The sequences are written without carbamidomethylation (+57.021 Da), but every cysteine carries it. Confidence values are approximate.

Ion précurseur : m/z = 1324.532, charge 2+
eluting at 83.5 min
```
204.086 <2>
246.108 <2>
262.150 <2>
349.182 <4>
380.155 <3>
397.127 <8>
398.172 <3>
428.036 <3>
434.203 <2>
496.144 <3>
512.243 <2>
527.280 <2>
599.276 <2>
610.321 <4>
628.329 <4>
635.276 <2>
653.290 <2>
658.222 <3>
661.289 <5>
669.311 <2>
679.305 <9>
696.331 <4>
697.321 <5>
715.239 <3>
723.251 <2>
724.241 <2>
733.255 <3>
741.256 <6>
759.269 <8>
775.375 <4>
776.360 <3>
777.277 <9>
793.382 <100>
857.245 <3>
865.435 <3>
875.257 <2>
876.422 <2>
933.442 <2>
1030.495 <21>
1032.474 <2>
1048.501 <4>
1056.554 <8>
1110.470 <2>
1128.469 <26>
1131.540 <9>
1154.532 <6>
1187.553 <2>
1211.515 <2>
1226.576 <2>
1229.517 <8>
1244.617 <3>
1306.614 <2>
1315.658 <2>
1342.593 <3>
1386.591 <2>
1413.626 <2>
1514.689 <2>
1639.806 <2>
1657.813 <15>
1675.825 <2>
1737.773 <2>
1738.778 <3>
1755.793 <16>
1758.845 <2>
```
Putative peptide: SGTS(+79.97)T(+79.97)PTTPGSTAITPGT(+79.97)PPSYSSR, 0.85
Share of listed intensity explained: 68%
Observed mass: 2647.049 Da
Order not shown by the fragments: S1-T3, S4-T8, P9-S11, P16-T18, S24-R25
Assignments:
mz,ion
793.382,y7+
1128.469,y10+
1030.495,y10-H3PO4+
1755.793,y17+
1657.813,y17-H3PO4+
1131.540,y11-H3PO4+
679.305,y6-NH3+
1229.517,y11+
775.375,y7-H2O+
349.182,y3+
696.331,y6+
776.360,y7-NH3+
1738.778,y17-NH3+
496.144,b5-H3PO4+
1244.617,y12-H3PO4+
1342.593,y12+
933.442,y9-H3PO4+
1737.773,y17-H2O+
527.280,int PGSTAI
1413.626,y13+
876.422,y8-H3PO4+
1211.515,y11-H2O+
1110.470,y10-H2O+
599.276,y5+
1514.689,y14+
246.108,b3+
262.150,y2+
1315.658,y13-H3PO4+
512.243,y4+
875.257,b8-H2O+

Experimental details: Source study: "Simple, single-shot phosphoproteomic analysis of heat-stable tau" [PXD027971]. The study covers Macaca mulatta and Rattus norvegicus. Experimental condition: material: dorsolateral prefrontal cortex; time: 25.3 years of age; age group: aged; extract: heat-stable fraction, TiO2 phosphopeptide enrichment. The proteins underwent trypsin digestion. The data come from Q Exactive.